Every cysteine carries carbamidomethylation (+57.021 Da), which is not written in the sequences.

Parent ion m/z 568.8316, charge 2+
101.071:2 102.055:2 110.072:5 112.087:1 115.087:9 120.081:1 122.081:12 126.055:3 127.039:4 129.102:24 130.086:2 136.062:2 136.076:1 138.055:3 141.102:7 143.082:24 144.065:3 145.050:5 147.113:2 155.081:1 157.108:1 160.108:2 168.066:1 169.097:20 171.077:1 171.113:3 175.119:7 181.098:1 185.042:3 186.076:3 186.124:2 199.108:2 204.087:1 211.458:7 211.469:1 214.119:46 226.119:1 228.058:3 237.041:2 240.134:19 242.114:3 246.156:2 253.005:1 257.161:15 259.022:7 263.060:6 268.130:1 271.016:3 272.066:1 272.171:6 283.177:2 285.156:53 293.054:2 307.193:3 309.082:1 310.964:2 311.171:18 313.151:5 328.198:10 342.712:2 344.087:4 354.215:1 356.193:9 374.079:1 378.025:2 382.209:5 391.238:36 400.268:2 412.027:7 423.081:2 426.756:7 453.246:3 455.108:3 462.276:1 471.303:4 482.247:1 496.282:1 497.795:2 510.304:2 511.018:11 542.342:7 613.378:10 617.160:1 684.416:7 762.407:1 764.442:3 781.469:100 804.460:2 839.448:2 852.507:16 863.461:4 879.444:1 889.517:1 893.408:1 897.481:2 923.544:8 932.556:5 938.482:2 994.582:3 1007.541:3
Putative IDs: {"AAAAAPAAAAKPR": 0.99}
Elemental formula: C49H85N17O14
Calculated mass: 1135.6462 Da
Matched intensity: 70%
Precursor neutral mass: 1135.649 Da
What each peak is: 175.12 -> y1, 272.17 -> y2, 400.27 -> y3, 471.30 -> y4, 542.34 -> y5, 613.38 -> y6, 307.19 -> y6^2, 684.42 -> y7, 342.71 -> y7^2, 781.47 -> y8, 391.24 -> y8^2, 852.51 -> y9, 426.76 -> y9^2, 923.54 -> y10, 462.28 -> y10^2, 994.58 -> y11, 497.80 -> y11^2, 143.08 -> b2, 214.12 -> b3, 285.16 -> b4, 356.19 -> b5, 453.25 -> b6, 157.11 -> y1-H2O, 764.44 -> y8-NH3, 115.09 -> a2, 186.12 -> a3, 257.16 -> a4, 328.20 -> a5, 141.10 -> AP-CO internal, 169.10 -> AP internal, 240.13 -> AAP internal, 311.17 -> AAAP internal, 382.21 -> PAAAA internal, 510.30 -> PAAAAK internal, 112.09 -> imm(R-NH3)

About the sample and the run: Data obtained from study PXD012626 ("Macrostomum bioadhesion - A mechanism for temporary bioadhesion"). Organism(s): Macrostomum lignano. Sample conditions: strain: DV1. The proteins had been digested by trypsin. For these measurements the instrument was Q Exactive and fragmentation was done by HCD.